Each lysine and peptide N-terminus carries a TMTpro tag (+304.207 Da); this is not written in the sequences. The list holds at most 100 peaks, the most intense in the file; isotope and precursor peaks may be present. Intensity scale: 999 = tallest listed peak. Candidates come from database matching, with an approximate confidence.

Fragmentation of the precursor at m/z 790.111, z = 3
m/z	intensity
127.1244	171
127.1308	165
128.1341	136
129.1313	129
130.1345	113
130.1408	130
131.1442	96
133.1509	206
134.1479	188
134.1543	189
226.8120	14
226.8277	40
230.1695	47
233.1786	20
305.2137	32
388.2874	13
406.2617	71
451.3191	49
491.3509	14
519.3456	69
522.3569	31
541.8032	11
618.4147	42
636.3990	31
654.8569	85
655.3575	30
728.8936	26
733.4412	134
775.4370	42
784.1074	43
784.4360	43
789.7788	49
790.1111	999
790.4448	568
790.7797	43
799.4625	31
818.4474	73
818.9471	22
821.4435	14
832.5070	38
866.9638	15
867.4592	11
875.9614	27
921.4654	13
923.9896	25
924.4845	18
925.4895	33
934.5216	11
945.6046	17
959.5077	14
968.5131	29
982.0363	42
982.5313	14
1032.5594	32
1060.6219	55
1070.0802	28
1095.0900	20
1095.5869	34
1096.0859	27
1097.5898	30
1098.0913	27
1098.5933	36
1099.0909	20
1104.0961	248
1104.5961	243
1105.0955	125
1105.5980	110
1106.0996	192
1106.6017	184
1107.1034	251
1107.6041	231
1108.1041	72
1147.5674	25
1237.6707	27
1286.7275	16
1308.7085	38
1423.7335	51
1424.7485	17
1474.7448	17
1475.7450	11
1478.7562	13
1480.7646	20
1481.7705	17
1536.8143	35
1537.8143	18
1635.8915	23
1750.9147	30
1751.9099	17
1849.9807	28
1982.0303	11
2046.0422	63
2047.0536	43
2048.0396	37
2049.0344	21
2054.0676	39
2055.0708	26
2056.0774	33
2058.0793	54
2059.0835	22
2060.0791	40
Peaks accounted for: nothing assigned
Possible peptides: unidentified
Precursor neutral mass: 2367.311 Da

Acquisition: Protein cleavage by trypsin. Instrument: Orbitrap Fusion Lumos.